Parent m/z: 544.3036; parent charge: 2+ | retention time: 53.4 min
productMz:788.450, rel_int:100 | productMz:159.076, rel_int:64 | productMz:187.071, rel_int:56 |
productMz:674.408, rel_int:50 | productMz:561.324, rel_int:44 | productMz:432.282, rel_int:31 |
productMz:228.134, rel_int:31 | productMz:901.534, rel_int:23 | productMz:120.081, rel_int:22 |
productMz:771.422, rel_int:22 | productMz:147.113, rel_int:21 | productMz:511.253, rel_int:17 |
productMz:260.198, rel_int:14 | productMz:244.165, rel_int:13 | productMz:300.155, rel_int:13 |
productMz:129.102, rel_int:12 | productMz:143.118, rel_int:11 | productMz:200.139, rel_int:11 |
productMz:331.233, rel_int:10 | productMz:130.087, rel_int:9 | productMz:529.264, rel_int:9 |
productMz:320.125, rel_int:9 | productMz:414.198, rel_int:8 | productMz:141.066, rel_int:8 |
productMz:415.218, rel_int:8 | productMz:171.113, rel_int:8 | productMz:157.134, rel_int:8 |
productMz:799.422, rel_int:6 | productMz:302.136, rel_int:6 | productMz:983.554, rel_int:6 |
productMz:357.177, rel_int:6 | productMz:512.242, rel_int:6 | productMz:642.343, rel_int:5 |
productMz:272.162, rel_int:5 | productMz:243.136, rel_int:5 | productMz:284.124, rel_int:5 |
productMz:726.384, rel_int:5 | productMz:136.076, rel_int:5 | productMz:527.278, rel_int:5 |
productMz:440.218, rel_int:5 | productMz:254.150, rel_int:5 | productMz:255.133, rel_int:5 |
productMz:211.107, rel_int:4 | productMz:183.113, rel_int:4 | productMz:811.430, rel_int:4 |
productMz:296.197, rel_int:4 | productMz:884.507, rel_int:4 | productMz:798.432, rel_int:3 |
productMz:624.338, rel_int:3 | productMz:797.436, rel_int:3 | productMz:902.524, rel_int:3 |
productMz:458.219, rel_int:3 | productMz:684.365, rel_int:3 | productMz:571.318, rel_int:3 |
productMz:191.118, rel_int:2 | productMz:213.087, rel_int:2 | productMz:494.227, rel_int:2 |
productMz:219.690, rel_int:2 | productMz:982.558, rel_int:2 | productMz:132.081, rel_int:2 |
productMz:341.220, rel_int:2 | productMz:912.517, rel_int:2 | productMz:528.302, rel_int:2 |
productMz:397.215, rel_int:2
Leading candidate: DALNIETAIK
Assignment confidence: 0.99
Other candidates: -
Monoisotopic mass: 1086.5921 Da
Precursor error: +0.5 ppm
Intensity explained: 73%
Bond coverage: 8 of 9
Stretches of unproven order: D1-A2
Ion assignments: 129.10: y1-H2O, 130.09: y1-NH3, 147.11: y1, 159.08: a2, 187.07: b2, 200.14: int. LN-CO, 228.13: int. LN, 243.14: int. IE, 260.20: y2, 272.16: a3, 284.12: int. ETA-H2O, 300.16: b3, 302.14: int. ETA, 331.23: y3, 341.22: int. LNI, 357.18: int. NIE, 414.20: b4, 415.22: int. IETA, 432.28: y4, 527.28: b5, 561.32: y5, 674.41: y6, 771.42: y7-NH3, 788.45: y7, 884.51: y8-NH3, 901.53: y8

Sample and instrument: In terms of species, the sample is from Homo sapiens. Peptides were produced with trypsin as the protease. Instrument = Q Exactive.